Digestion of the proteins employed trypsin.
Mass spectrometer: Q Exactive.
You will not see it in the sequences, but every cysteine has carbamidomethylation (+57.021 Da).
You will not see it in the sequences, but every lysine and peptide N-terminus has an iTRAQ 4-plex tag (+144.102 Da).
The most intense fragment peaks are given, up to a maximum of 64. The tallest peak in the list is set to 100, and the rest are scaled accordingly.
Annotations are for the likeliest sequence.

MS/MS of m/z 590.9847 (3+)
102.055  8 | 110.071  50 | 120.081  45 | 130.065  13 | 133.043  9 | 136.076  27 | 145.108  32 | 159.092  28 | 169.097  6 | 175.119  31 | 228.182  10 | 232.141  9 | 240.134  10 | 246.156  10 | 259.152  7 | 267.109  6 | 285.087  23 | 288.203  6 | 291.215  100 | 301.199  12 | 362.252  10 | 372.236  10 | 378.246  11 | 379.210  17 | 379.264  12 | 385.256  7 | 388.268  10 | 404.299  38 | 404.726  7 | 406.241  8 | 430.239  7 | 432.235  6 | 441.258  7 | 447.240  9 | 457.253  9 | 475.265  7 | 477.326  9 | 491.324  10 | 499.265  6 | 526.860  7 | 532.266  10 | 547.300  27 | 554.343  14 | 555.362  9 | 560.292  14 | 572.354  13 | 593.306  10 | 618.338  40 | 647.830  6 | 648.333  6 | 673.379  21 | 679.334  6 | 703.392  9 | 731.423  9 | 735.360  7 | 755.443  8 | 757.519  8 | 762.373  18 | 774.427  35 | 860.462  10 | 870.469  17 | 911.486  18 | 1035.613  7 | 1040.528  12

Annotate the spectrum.
  175.12 y1 +R
  246.16 y2 +A
  432.24 y3 +W
  560.29 y4 +Q
  673.38 y5 +I
  774.43 y6 +T
  911.49 y7 +H
  1040.53 y8 +E
  232.14 b1 +S
  379.21 b2 +F
  547.30 b4 +PA
  618.34 b5 +A
  731.42 b6 +I
  860.46 b7 +E
  499.27 b8 2+ +H
  447.24 y7-H2O 2+
  169.10 PA internal
  240.13 PAA internal
  267.11 EH internal
  102.06 immonium E
  110.07 immonium H
  120.08 immonium F
  159.09 immonium W
  145.11 tag ion

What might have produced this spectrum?
SFPAAIEHTIQWAR
Match probability: 99%